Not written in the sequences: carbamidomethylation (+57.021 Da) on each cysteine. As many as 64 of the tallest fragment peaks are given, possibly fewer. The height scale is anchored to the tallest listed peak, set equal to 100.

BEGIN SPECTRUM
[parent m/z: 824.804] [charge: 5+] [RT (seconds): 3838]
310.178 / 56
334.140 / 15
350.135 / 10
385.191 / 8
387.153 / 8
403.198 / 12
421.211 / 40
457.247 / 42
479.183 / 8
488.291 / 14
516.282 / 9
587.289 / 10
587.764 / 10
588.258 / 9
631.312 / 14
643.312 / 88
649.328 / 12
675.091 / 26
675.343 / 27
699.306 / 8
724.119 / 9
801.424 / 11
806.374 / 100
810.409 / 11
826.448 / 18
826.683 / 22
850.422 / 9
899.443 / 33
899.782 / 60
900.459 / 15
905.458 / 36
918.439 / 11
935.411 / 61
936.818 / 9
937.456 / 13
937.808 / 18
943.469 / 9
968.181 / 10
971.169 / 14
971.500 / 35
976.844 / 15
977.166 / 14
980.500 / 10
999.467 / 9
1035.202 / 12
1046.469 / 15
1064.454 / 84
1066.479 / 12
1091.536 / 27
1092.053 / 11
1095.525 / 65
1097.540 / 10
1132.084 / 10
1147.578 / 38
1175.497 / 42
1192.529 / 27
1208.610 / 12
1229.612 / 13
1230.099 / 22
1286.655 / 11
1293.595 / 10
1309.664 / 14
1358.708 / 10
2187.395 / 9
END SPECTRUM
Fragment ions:
310.178	y2
457.247	y3
643.312	y5
806.374	y6
935.411	y7
1064.454	y8
1192.529	y9
1293.595	y10
421.211	b3
649.328	b5
810.409	b13 2+
905.458	b22 3+
976.844	b24 3+
1046.469	y8-H2O
1175.497	y9-NH3
587.764	y9-H2O 2+
588.258	y9-NH3 2+
403.198	b3-H2O
516.282	b4-H2O
631.312	b5-H2O
801.424	b13-H2O 2+
850.422	b14-NH3 2+
334.140	GEF internal
350.135	EYG internal
387.153	QEE internal
479.183	EEYG internal
Call: EKYIDQEELNKTKPIWTRNPDDITQEEYGEFYK
ID confidence: 90%
Elemental formula: C185H275N45O62
Bonds covered: 12 of 32
Source protein: Heat shock protein HSP 90-beta (HSP90AB1, P08238)
Taxon: Homo sapiens

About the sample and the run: Material from Homo sapiens was analysed. Sample details: material: cultured colon cancer cells; method: Q Exactive LC-MS/MS. Cleaved with trypsin. Peptide fragmentation: HCD.